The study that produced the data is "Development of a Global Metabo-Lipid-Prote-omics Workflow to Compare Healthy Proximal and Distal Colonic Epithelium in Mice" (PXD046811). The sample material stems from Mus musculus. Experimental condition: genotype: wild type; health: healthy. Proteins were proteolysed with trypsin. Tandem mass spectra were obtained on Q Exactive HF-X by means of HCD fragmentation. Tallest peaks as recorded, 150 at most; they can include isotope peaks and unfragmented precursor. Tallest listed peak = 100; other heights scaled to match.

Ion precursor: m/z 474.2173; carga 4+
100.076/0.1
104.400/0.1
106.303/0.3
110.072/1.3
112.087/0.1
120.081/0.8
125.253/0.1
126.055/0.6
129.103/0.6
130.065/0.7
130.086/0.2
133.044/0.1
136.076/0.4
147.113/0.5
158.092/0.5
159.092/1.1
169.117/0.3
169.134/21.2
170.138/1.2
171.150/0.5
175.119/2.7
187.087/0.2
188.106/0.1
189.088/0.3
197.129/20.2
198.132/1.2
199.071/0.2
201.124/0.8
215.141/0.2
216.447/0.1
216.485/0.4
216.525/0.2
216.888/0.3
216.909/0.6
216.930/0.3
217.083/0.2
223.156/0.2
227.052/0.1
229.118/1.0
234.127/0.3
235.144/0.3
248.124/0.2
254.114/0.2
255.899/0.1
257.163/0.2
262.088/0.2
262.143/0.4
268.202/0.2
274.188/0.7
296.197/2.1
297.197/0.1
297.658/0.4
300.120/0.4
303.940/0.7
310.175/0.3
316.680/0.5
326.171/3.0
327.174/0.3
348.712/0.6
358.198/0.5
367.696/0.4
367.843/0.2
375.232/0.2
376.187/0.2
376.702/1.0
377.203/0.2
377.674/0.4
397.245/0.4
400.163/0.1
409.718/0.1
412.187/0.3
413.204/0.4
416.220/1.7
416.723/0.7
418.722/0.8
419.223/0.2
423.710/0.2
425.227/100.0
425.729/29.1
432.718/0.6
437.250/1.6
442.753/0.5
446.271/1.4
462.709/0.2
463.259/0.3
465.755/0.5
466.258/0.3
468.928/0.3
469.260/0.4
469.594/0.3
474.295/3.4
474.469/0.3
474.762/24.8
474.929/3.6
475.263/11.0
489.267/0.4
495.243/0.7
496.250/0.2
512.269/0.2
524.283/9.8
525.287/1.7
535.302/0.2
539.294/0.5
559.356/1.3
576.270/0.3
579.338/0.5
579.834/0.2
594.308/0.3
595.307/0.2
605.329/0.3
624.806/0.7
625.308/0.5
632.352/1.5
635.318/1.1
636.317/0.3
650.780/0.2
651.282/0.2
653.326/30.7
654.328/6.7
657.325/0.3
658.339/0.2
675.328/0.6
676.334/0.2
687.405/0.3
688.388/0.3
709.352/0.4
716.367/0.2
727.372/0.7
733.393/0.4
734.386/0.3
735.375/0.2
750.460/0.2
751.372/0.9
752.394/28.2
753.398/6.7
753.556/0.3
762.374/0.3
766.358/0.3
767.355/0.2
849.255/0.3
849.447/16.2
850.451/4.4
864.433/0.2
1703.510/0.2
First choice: SRNHVC(+57.02)STWGDFHYK (tentative, 60%)
Peak annotations:
y1 147.113
y2 310.175
y6 766.358
b4 495.243
b4^2 248.124
b5 594.308
b5^2 297.658
b6^2 377.674
b11^2 650.780
y1-H2O 129.103
y1-NH3 130.086
b7-H2O^2 412.187
b8-H2O^2 462.709
immonium H 110.072
immonium R-NH3 112.087
immonium F 120.081
immonium C(cam) 133.044
immonium Y 136.076
immonium W 159.092
b4+i 496.250
b5+i 595.307
b11^2+i 651.282
y6+i 767.355